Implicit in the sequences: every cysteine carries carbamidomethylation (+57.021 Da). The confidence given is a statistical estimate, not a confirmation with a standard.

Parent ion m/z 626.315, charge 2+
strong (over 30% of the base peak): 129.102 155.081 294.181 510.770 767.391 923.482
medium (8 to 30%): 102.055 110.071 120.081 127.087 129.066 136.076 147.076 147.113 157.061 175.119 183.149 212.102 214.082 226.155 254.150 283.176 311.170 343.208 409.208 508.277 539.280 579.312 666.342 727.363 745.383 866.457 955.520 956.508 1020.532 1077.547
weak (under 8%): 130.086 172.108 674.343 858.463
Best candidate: SSGPGVTSAVDFK 0.99
PTMs: none
Backbone bonds with an ion: 11 of 12
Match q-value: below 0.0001
Protein match: Rho GTPase-activating protein SYDE1 (Syde1, Q9DBZ9)
Protein positions: 575-587
Species: Mus musculus
Interpreted peaks:
y1+	147.113
y2+	294.181
y3+	409.208
y4+	508.277
y5+	579.312
y6+	666.342
y7+	767.391
y8+	866.457
y9+	923.482
y10+	1020.532
y10++	510.770
y11+	1077.547
y11++	539.280
y1-H2O+	129.102
y1-NH3+	130.086
b2-H2O+	157.061
b3-H2O+	214.082
a2+	147.076
internal GP-CO	127.087
internal GP	155.081
internal GPG	212.102
internal PGV	254.150
internal GPGV	311.170
immonium F	120.081
Further peaks fit a co-eluting peptide: SPSDSSTASTPIAEQIER/3 at m/z 625.97, with y1+ 175.119, y5+ 674.343, y6+ 745.383, y7+ 858.463, y8+ 955.520

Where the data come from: The sample derives from Mus musculus. Recorded for this sample: strain: Pkd1 flox/flox; Pax8rtTA; TetOCre; material: primary kidney cell culture; extract: anti-Anks3 immunoprecipitate, 75 kDa gel band. Cleaved with trypsin. What were the spectra measured on? Q Exactive Plus.